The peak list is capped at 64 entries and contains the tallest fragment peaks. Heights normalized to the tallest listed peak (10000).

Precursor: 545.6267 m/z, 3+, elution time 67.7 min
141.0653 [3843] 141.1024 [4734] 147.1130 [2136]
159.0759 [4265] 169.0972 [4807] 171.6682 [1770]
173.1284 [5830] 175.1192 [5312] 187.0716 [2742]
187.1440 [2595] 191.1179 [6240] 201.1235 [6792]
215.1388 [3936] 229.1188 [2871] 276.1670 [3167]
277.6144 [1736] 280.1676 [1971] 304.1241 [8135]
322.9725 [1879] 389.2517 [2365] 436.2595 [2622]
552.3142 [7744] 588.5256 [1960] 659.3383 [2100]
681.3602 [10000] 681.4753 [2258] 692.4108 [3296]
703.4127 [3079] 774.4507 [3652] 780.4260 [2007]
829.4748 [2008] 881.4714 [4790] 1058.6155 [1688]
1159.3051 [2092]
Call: LTVEDPVTVEYITR - 0.99
Modifications: none | Calculated mass: 1633.8563 Da | Share of listed intensity explained: 33% | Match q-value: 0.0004 | Precursor neutral mass: 1633.858 Da | Residues whose order the peaks leave open: L1-T2, V3-V7
Peak identities: y1 = 175.1192, a2 = 187.1440, b2 = 215.1388, y2 = 276.1670, y3 = 389.2517, y4 = 552.3142, y5 = 681.3602, y6 = 780.4260, y7 = 881.4714

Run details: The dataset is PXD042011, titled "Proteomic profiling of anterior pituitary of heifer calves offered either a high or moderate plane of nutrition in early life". This sample is of Bos taurus origin. The study asks how an enhanced plane of nutrition in early life affects the anterior pituitary proteome of heifer calves. Calves were fed a high or moderate plane of nutrition from 3 to 21 weeks of age. Anterior pituitary tissue was then harvested for label-free proteomics. Conditions of this sample: material: anterior pituitary; time: 21 weeks of age. Protease for the digest: trypsin. These are HCD spectra acquired on Q Exactive HF.